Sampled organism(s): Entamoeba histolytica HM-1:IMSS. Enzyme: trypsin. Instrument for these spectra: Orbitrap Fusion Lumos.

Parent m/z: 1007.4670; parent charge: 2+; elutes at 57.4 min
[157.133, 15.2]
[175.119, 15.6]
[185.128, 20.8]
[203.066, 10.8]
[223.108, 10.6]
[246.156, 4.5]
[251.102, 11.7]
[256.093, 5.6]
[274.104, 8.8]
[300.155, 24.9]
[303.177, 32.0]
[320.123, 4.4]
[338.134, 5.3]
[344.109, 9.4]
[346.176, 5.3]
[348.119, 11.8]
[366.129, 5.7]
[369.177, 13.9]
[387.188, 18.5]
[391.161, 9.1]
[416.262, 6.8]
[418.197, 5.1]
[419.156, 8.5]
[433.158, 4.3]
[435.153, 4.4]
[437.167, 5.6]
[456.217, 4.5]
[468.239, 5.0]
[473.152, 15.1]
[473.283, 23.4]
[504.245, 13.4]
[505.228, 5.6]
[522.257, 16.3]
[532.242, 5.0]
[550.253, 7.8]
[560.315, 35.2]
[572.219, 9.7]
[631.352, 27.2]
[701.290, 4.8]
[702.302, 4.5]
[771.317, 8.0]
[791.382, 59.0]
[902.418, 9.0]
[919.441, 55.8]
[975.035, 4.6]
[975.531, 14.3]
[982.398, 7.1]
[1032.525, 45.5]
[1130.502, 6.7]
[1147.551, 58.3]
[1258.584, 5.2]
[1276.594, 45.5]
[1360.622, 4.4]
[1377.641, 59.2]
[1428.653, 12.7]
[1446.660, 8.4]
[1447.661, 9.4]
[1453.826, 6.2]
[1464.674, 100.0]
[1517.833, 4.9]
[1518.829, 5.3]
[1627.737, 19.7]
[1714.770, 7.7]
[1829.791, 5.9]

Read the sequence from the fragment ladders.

The precursor appears at m/z 1007.4670 with charge 2+; its neutral mass is 2012.919 Da.

With water plus a proton (19.018) as the starting point, the y ladder from the C-terminus reads:
y1 175.119: +156.101 = R
y2 246.156: +71.037 = A
y3 303.177: +57.021 = G
y4 416.262: +113.085 = L/I
y5 473.283: +57.021 = G
y6 560.315: +87.032 = S
y7 631.352: +71.037 = A
y8 791.382: +160.030 = C(+57.02)
y9 919.441: +128.059 = Q
y10 1032.525: +113.084 = L/I
y11 1147.551: +115.026 = D
y12 1276.594: +129.043 = E
y13 1377.641: +101.047 = T
y14 1464.674: +87.033 = S
y15 1627.737: +163.063 = Y
y16 1714.770: +87.033 = S
y17 1829.791: +115.021 = D
From: last y ion; to: whole peptide (MH+); difference: 184.14 = a gap that fits A + L/I (order open)

b ions, from the N-terminus, starting at a proton (1.007):
b2 185.128: +184.121 = a gap that fits A + L/I (order open)
b3 300.155: +115.027 = D
b4 387.188: +87.033 = S
b5 550.253: +163.065 = Y
b? 982.398: +432.145 = residues left unassigned

What the steps support is (184.121 Da)DSYSTEDLQC[+57.0215]ASGLGAR; they leave the rest open. I and L are not distinguished.

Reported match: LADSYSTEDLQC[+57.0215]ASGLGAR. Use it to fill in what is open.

184.121: LA, 184.121 by calculation
Peptide mass: 2012.911 Da (calculated).

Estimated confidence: 99%
Fragment assignments: {"157.13": "a2+", "175.12": "y1+", "185.13": "b2+", "203.07": "internal DS", "223.11": "internal SY-CO", "246.16": "y2+", "251.10": "internal SY", "256.09": "internal ADS-H2O", "274.10": "internal ADS", "300.16": "b3+", "303.18": "y3+", "320.12": "internal SYS-H2O", "338.13": "internal SYS", "348.12": "internal DSY-H2O", "366.13": "internal DSY", "369.18": "b4-H2O+", "387.19": "b4+", "416.26": "y4+", "433.16": "internal STED", "437.17": "internal ADSY", "473.28": "y5+", "522.26": "a5+", "532.24": "b5-H2O+", "550.25": "b5+", "560.32": "y6+", "631.35": "y7+", "791.38": "y8+", "902.42": "y9-NH3+", "919.44": "y9+", "982.40": "b9+", "1032.53": "y10+", "1147.55": "y11+", "1258.58": "y12-H2O+", "1276.59": "y12+", "1360.62": "y13-NH3+", "1377.64": "y13+", "1446.66": "y14-H2O+", "1447.66": "y14-H2O+ isotope", "1464.67": "y14+", "1627.74": "y15+", "1714.77": "y16+", "1829.79": "y17+"}